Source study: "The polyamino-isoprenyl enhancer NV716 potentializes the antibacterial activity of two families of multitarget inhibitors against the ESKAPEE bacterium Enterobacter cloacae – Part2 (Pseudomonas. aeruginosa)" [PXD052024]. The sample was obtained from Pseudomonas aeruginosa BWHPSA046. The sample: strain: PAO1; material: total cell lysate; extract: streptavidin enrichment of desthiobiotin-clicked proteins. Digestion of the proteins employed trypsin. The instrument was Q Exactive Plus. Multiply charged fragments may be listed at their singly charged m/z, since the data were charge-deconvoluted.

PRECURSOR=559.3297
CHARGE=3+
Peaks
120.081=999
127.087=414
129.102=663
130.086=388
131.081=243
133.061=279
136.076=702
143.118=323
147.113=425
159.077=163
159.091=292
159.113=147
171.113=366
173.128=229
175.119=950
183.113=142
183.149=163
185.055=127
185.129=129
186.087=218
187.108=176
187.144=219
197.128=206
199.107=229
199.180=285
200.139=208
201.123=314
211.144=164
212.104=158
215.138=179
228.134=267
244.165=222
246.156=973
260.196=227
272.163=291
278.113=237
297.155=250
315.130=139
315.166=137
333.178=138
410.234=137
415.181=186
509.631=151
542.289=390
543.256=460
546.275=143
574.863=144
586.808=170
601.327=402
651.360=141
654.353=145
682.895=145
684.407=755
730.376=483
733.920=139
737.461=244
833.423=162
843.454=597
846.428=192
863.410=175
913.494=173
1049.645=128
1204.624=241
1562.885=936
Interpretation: LPTTDVAQIHQLVIK
Certainty: 99%
Modified residues: none | Molecular formula: C76H130N20O22 | Precursor mass error: +0.2 ppm | Matched intensity: 20% | Cleavages seen: 9 of 14 | Measured neutral mass: 1674.967 Da | Order taken from the database: T4-D5, A7-I9, H10-Q11, L12-V13
Matched peaks: 147.113 y1 | 260.196 y2 | 737.461 y6 | 1049.645 y9 | 574.863 y10 2+ | 682.895 y12 2+ | 1562.885 y14 | 211.144 b2 | 1204.624 b11 | 129.102 y1-H2O | 130.086 y1-NH3 | 183.149 a2